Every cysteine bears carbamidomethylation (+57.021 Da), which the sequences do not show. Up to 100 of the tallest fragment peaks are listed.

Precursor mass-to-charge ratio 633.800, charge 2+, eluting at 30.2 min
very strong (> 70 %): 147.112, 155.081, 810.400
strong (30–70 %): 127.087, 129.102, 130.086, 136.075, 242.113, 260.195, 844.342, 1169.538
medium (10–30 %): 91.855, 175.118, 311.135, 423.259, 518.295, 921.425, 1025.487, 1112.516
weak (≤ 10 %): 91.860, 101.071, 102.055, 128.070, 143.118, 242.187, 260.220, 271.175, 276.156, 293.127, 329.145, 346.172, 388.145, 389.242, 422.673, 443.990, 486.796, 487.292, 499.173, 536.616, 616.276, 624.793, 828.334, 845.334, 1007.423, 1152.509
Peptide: PGSSQGSNEYLK [confident, 99%]
PTMs: none; Calculated monoisotopic mass: 1265.5888 Da; Bonds covered: 8 of 11; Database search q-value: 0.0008
Ion assignments:
y(1)+: 147.112
y(2)+: 260.195
y(3)+: 423.259
y(7)+: 810.400
y(9)+: 1025.487
y(10)+: 1112.516
y(11)+: 1169.538
b(2)+: 155.081
b(3)+: 242.113
b(4)+: 329.145
b(9)+: 844.342
y(1)-H2O+: 129.102
y(1)-NH3+: 130.086
y(2)-H2O+: 242.187
y(8)-NH3+: 921.425
y(11)-NH3+: 1152.509
b(4)-H2O+: 311.135
a(2)+: 127.087
parent-H2O++: 624.793
int. GSNE: 388.145
imm. Q: 101.071
imm. E: 102.055
imm. Y: 136.075

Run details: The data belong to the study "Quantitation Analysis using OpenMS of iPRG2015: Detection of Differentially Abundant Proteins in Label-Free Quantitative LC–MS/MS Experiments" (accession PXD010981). The sample comes from Saccharomyces cerevisiae. The sample: strain: S288c (ATCC 204508); material: tryptic digest of whole cells with spiked-in protein digests; spike-in mixture: sample 1. The protease here was trypsin. Acquisition: HCD on Q Exactive.